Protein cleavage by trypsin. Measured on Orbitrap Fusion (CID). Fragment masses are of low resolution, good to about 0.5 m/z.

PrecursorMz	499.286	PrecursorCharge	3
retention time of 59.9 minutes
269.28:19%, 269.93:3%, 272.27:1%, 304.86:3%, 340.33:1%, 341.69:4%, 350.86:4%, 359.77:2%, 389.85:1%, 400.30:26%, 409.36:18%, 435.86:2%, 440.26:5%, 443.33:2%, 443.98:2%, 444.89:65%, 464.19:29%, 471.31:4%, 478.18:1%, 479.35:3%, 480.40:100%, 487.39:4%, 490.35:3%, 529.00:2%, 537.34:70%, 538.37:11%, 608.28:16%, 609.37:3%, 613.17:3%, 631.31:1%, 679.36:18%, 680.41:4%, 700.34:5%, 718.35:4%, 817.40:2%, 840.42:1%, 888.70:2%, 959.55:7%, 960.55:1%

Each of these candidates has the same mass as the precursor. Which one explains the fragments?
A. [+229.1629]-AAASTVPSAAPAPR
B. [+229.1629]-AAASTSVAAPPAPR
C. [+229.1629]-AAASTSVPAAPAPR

[+229.1629]-AAASTSVAAPPAPR, labeled B.

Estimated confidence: 0.99
Annotated peaks:
269.28  y5++
304.86  y6++
400.30  b7-H2O++
409.36  b7++
435.86  b8-H2O++
440.26  y4
443.33  b3
444.89  b8++
471.31  b9-H2O++
480.40  b9++
537.34  y5
538.37  y5 isotope
608.28  y6
609.37  y6 isotope
631.31  b5
679.36  y7
680.41  y7 isotope
700.34  b6-H2O
718.35  b6
959.55  b9
960.55  b9 isotope